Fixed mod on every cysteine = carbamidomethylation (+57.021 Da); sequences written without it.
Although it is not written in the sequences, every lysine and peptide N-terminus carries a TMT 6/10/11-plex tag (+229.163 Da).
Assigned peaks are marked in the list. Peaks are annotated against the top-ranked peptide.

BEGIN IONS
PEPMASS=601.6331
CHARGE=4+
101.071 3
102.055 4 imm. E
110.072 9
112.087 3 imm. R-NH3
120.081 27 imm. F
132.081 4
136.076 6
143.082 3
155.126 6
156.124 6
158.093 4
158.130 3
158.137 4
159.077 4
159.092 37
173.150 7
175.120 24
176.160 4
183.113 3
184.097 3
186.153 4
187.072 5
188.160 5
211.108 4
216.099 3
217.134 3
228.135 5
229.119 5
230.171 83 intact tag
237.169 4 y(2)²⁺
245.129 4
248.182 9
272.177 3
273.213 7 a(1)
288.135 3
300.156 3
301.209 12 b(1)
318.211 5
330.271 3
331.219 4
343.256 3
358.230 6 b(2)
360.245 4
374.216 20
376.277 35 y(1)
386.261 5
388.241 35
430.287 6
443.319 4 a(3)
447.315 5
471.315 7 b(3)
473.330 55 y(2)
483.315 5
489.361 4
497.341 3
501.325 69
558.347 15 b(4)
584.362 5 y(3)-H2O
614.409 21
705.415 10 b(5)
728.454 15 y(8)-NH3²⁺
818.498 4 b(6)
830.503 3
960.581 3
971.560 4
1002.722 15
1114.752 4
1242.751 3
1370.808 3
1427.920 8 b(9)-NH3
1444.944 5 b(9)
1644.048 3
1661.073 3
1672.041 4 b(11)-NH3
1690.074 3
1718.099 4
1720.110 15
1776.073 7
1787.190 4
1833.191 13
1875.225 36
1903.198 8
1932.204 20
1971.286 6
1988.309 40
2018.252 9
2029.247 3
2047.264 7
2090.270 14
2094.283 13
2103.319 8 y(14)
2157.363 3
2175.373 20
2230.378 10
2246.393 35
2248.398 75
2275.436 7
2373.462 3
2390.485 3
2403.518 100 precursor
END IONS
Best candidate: AGISFIIKRPFLEPK
Probability correct: 99%
Modifications: only the fixed ones
Precursor error: +0.5 ppm
Backbone bonds with an ion: 9 of 14
Taxon: Homo sapiens
Measured neutral mass: 2402.503 Da
Order taken from the database: I7-R9, P10-E13

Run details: Sample: Homo sapiens. Conditions of this sample: strain: iPSC line with NKX2-1 GFP and SFTPC tdTomato reporters; material: iPSC-derived alveolar epithelial type 2 cells; genotype: doxycycline-inducible KRAS G12D in AAVS1; extract: whole proteome; tmt mix: doxycycline vs vehicle. The peptides result from digestion with trypsin. Instrument = Q Exactive HF-X. Fragment m/z values are singly charged equivalents where a charge could be assigned, and as recorded otherwise.